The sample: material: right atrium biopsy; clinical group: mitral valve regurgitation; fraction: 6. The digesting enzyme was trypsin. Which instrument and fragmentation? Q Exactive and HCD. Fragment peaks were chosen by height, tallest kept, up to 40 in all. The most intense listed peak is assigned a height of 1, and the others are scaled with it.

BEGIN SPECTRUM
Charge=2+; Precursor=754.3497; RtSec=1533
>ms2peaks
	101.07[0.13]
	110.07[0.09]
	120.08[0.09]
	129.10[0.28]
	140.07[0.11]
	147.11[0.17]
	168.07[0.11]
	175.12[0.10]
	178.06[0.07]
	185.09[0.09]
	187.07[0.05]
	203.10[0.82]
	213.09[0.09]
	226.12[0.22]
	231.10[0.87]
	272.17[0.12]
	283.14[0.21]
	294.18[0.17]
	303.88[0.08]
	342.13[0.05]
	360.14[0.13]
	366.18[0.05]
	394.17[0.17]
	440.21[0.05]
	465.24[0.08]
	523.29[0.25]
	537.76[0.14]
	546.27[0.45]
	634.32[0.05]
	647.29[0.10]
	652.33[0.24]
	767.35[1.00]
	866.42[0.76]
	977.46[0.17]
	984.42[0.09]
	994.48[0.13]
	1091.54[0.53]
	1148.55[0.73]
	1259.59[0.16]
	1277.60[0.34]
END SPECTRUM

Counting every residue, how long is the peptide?
Residue count: 13.

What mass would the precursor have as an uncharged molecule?
A neutral mass of 1506.685 Da follows from (m/z − 1.00728) × 2.

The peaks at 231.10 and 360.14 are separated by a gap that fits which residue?
The residue mass of glutamine (Q) with deamidation is 129.04, which matches the gap of 129.04.

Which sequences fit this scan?
TEQ(deam)GPQVDETQFK, probability 99%

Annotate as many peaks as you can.
101.07 -> Imm-Q | 120.08 -> Imm-F | 129.10 -> y(1)-H2O+ | 147.11 -> y(1)+ | 187.07 -> int Q(deam)G | 203.10 -> a(2)+ | 213.09 -> b(2)-H2O+ | 226.12 -> int PQ | 231.10 -> b(2)+ | 283.14 -> int GPQ | 294.18 -> y(2)+ | 342.13 -> b(3)-H2O+ | 360.14 -> b(3)+ | 440.21 -> int PQVD | 523.29 -> y(4)+ | 537.76 -> y(9)-NH3++ | 546.27 -> y(9)++ | 634.32 -> y(5)-H2O+ | 652.33 -> y(5)+ | 767.35 -> y(6)+ | 866.42 -> y(7)+ | 977.46 -> y(8)-NH3+ | 994.48 -> y(8)+ | 1091.54 -> y(9)+ | 1148.55 -> y(10)+ | 1259.59 -> y(11)-H2O+ | 1277.60 -> y(11)+